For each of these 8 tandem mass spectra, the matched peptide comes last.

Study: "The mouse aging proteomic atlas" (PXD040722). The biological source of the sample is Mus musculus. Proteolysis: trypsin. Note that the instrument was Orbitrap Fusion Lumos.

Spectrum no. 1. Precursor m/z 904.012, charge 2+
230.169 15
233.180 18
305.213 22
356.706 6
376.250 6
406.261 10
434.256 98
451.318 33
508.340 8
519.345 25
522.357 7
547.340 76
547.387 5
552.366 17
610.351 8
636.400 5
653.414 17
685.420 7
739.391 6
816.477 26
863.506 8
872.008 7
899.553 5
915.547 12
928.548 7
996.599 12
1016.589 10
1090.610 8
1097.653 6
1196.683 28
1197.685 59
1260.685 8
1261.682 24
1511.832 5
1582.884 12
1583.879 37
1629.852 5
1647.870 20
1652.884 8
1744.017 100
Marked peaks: 451.318: y1; 552.366: y2; 653.414: y3; 816.477: y4; 915.547: y5; 1016.589: y6; 1260.685: y8; 434.256: b1; 547.340: b2; 1196.683: y8-CH4SO; 1090.610: b7-CH4SO; 406.261: a1; 519.345: a2; 872.008: precursor-CH4SO 2+; 305.213: intact tag
Candidate peptides: {"[TMTpro]-EIPM[Oxidation]TVYTTK[TMTpro]": 0.99}
Mods: a TMTpro tag on the N-terminus, oxidation on M4 and a TMTpro tag on K10 | Calculated monoisotopic mass: 1806.0094 Da | Matched intensity: 50% | Organism: Mus musculus

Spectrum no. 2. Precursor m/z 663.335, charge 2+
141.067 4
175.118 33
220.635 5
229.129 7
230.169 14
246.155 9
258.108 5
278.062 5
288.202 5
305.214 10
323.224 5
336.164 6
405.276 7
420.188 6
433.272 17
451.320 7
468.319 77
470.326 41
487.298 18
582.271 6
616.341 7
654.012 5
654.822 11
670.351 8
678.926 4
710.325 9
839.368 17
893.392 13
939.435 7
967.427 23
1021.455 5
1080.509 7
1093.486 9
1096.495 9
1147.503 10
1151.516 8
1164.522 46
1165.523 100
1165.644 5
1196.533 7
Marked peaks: 175.118: y1; 246.155: y2; 487.298: y4; 616.341: y5; 893.392: y7; 433.272: b1; 582.271: b2; 710.325: b3; 839.368: b4; 967.427: b5; 1080.509: b6; 229.129: y2-NH3; 405.276: a1; 939.435: a5; 654.822: precursor-NH3 2+; 305.214: intact tag
Candidate peptides: {"[+304.2071]-QC[+45.9877]QEQIAR": 0.90}
Organism: Mus musculus

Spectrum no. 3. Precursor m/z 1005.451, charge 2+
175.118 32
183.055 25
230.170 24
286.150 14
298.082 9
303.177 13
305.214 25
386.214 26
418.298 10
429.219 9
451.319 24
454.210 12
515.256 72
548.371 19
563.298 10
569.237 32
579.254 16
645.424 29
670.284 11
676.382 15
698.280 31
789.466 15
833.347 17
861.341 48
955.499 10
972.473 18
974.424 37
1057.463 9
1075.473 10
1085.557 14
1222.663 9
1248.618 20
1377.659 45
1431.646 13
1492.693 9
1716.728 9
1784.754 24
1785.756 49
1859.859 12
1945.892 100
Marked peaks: 175.118: y1; 303.177: y2; 579.254: y4; 454.210: b1; 569.237: b2; 698.280: b3; 861.341: b4; 974.424: b5; 1075.473: b6; 1431.646: b9; 286.150: y2-NH3; 386.214: y3-CH4SO; 515.256: y4-CH4SO; 972.473: y8-CH4SO; 1085.557: y9-CH4SO; 1248.618: y10-CH4SO; 1377.659: y11-CH4SO; 1492.693: y12-CH4SO; 1057.463: b6-H2O; 670.284: a3; 833.347: a4; 305.214: intact tag
Candidate peptides: {"[+304.2071]-C[+45.9877]DEYITQLDEM[+15.9949]QR": 0.90}
Organism: Mus musculus

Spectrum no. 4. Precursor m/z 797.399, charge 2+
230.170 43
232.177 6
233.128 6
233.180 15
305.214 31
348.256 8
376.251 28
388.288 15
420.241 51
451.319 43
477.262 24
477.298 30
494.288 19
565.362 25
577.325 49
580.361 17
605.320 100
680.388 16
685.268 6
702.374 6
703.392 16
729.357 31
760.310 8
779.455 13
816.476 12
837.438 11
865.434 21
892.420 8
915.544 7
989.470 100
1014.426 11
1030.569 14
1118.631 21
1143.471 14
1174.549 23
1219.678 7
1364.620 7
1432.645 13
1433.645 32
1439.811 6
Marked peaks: 451.319: y1; 580.361: y2; 729.357: y3; 892.420: y4; 989.470: y5; 1174.549: y7; 420.241: b1; 477.262: b2; 605.320: b3; 702.374: b4; 865.434: b5; 1014.426: b6; 1143.471: b7; 577.325: a3; 837.438: a5; 305.214: intact tag
Candidate peptides: {"[+304.2071]-DGQPYC[+45.9877]EK[+304.2071]": 0.90}
Organism: Mus musculus

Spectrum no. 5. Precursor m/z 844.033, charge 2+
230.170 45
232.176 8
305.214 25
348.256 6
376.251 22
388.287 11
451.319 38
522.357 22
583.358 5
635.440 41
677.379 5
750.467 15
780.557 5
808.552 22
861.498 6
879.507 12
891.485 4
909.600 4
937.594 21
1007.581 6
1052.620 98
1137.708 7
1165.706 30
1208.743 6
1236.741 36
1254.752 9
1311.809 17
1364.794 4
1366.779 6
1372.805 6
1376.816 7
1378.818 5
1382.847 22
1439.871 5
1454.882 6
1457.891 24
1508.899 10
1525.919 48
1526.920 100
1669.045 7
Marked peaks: 451.319: y1; 522.357: y2; 635.440: y3; 750.467: y4; 879.507: y5; 1311.809: y6; 376.251: b1; 808.552: b2; 937.594: b3; 1052.620: b4; 1165.706: b5; 583.358: b5 2+; 1236.741: b6; 861.498: y5-H2O; 348.256: a1; 780.557: a2; 909.600: a3; 1137.708: a5; 1208.743: a6; 677.379: int. K[TMTpro]ED; 305.214: intact tag
Candidate peptides: {"[TMTpro]-AK[TMTpro]EDLAK[TMTpro]": 0.99}
Mods: a TMTpro tag on the N-terminus, a TMTpro tag on K2 and a TMTpro tag on K7 | Calculated monoisotopic mass: 1686.0498 Da | Matched intensity: 57%

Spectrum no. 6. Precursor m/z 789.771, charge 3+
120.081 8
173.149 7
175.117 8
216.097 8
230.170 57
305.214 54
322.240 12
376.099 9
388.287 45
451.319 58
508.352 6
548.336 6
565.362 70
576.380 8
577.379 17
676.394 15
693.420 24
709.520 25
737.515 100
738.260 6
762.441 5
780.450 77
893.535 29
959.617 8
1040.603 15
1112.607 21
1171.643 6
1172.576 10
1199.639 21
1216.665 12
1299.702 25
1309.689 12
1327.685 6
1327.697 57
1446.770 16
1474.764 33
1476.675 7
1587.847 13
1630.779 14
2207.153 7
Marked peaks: 451.319: y1; 565.362: y2; 693.420: y3; 780.450: y4; 893.535: y5; 1040.603: y6; 1630.779: y11; 737.515: b1; 1112.607: b4; 1199.639: b5; 1327.697: b6; 1474.764: b7; 1587.847: b8; 548.336: y2-NH3; 676.394: y3-NH3; 762.441: y4-H2O; 1309.689: b6-H2O; 709.520: a1; 1171.643: a5; 1299.702: a6; 1446.770: a7; 216.097: int. SQ; 376.099: int. PC[+45.9877]E; 738.260: int. PC[+45.9877]ESQF; 120.081: F immonium; 305.214: intact tag
Candidate peptides: {"[+304.2071]-K[+304.2071]PC[+45.9877]ESQFLSQNK[+304.2071]": 0.90}
Organism: Mus musculus

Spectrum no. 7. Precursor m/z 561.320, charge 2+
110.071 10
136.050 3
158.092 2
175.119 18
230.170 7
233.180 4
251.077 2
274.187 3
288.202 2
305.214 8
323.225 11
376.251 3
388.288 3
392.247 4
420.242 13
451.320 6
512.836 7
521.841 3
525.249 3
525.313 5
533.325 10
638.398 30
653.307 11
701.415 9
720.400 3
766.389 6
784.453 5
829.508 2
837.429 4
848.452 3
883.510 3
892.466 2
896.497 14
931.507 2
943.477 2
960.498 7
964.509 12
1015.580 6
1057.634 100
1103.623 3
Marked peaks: 175.119: y1; 274.187: y2; 420.242: b1; 533.325: b2; 701.415: b4; 848.452: b5; 158.092: y1-NH3; 525.313: y5-CH4SO; 638.398: y6-CH4SO; 784.453: b5-CH4SO; 392.247: a1; 305.214: intact tag
Candidate peptides: {"[TMTpro]-DLPAM[Oxidation]VR": 0.99}
Mods: a TMTpro tag on the N-terminus and oxidation on M5 | Calculated monoisotopic mass: 1120.6235 Da | Matched intensity: 31% | Organism: Mus musculus

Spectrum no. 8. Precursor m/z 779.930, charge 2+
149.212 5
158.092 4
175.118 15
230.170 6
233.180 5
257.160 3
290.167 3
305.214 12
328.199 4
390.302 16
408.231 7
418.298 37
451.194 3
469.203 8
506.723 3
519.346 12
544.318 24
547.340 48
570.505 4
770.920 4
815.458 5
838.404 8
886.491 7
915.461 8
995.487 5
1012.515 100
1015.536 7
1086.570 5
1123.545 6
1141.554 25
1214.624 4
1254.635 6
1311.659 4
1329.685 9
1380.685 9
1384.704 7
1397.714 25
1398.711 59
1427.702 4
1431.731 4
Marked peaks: 175.118: y1; 544.318: y5; 915.461: y10; 1012.515: y11; 1141.554: y12; 418.298: b1; 547.340: b2; 815.458: b6; 886.491: b7; 1015.536: b8; 1086.570: b9; 1214.624: b10; 158.092: y1-NH3; 257.160: y2-NH3; 328.199: y3-NH3; 995.487: y11-NH3; 1123.545: y12-H2O; 390.302: a1; 519.346: a2; 770.920: precursor-H2O 2+; 469.203: int. PGGGAE; 305.214: intact tag
Candidate peptides: {"[TMTpro]-LEPGGGAEAQAVR": 0.99}
Mods: a TMTpro tag on the N-terminus | Calculated monoisotopic mass: 1557.8436 Da | Matched intensity: 68% | Organism: Mus musculus